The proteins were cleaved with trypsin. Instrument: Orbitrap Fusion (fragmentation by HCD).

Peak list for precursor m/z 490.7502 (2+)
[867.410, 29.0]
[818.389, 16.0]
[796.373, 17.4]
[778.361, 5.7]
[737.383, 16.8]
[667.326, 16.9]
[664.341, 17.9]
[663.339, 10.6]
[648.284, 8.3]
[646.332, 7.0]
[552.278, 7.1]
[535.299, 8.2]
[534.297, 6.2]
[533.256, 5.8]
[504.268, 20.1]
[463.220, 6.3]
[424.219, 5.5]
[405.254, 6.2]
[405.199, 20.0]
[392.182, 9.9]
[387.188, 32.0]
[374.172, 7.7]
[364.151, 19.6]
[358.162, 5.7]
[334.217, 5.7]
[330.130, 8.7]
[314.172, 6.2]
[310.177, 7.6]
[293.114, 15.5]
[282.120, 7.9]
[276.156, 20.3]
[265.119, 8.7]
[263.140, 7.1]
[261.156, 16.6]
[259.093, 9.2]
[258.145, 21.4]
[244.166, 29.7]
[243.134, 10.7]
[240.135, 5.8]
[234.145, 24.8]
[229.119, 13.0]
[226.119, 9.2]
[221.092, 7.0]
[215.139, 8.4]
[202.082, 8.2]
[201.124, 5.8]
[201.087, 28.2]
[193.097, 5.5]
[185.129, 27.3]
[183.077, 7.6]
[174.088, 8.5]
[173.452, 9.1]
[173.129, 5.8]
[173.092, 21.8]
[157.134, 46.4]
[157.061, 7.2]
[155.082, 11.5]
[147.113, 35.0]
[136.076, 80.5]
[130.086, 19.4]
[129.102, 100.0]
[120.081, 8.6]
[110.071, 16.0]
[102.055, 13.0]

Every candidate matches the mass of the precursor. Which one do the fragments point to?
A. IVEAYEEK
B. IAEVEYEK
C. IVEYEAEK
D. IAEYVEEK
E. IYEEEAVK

Answer: D
b and y ions matched: 4 for A, 7 for B, 3 for C, 9 for D and 2 for E.

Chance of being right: 99%
Interpreted peaks: 147.113: y1 +K, 276.156: y2 +E, 405.199: y3 +E, 504.268: y4 +V, 667.326: y5 +Y, 796.373: y6 +E, 867.410: y7 +A, 185.129: b2 +IA, 314.172: b3 +E, 129.102: y1-H2O, 130.086: y1-NH3, 258.145: y2-H2O, 387.188: y3-H2O, 778.361: y6-H2O, 157.134: a2, 358.162: internal VEE, 364.151: internal AEY, 374.172: internal EYV-H2O, 392.182: internal EYV, 463.220: internal AEYV, 102.055: imm(E), 136.076: imm(Y)